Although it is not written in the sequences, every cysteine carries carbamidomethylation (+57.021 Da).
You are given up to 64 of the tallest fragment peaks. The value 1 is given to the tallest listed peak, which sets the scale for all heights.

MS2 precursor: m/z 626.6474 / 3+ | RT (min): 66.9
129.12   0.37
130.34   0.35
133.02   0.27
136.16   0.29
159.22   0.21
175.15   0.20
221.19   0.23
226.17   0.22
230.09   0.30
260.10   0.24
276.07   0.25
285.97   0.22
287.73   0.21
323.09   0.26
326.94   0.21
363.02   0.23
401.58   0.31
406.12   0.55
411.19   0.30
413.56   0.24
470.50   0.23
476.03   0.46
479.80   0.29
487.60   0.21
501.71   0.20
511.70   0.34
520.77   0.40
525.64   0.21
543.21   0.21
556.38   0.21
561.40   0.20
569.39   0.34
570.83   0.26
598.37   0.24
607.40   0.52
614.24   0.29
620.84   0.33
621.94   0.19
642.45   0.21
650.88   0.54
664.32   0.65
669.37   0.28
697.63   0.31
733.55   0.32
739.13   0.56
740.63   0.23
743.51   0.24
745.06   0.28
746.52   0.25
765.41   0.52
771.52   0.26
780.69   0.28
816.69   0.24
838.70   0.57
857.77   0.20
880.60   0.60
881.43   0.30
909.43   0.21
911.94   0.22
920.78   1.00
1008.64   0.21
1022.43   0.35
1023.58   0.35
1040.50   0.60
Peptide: LKADVVLVCDTGMWDR 0.98
Formula: C81H132N22O25S2
Calculated monoisotopic mass: 1876.9175 Da
Precursor error: +1.5 ppm
Matched intensity: 26%
Bonds covered: 7 of 15
Order not fixed by the main ion series: L1-V8, W14-D15
Fragment ions:
129.12   0.37 <?>
130.34   0.35 <?>
133.02   0.27 <?>
136.16   0.29 <?>
159.22   0.21 <Imm-W>
175.15   0.20 <y1>
221.19   0.23 <?>
226.17   0.22 <?>
230.09   0.30 <?>
260.10   0.24 <?>
276.07   0.25 <?>
285.97   0.22 <?>
287.73   0.21 <?>
323.09   0.26 <?>
326.94   0.21 <?>
363.02   0.23 <?>
401.58   0.31 <?>
406.12   0.55 <?>
411.19   0.30 <?>
413.56   0.24 <?>
470.50   0.23 <?>
476.03   0.46 <y3>
479.80   0.29 <?>
487.60   0.21 <?>
501.71   0.20 <?>
511.70   0.34 <?>
520.77   0.40 <y8(2+)>
525.64   0.21 <?>
543.21   0.21 <?>
556.38   0.21 <?>
561.40   0.20 <?>
569.39   0.34 <?>
570.83   0.26 <?>
598.37   0.24 <?>
607.40   0.52 <y4>
614.24   0.29 <?>
620.84   0.33 <precursor-H2O(3+)>
621.94   0.19 <?>
642.45   0.21 <?>
650.88   0.54 <?>
664.32   0.65 <y5>
669.37   0.28 <?>
697.63   0.31 <?>
733.55   0.32 <?>
739.13   0.56 <?>
740.63   0.23 <?>
743.51   0.24 <?>
745.06   0.28 <?>
746.52   0.25 <?>
765.41   0.52 <y6>
771.52   0.26 <?>
780.69   0.28 <?>
816.69   0.24 <?>
838.70   0.57 <b8>
857.77   0.20 <?>
880.60   0.60 <y7>
881.43   0.30 <y7 isotope>
909.43   0.21 <?>
911.94   0.22 <?>
920.78   1.00 <?>
1008.64   0.21 <?>
1022.43   0.35 <?>
1023.58   0.35 <?>
1040.50   0.60 <y8>

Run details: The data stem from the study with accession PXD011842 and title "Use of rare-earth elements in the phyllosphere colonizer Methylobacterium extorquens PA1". Sample species: Methylorubrum extorquens PA1. Experimental condition: strain: PA1; material: bacterial cells. The peptides come from proteins digested with trypsin. Recorded with HCD fragmentation (instrument: Orbitrap Fusion). Fragment masses are of low resolution, good to about 0.5 m/z.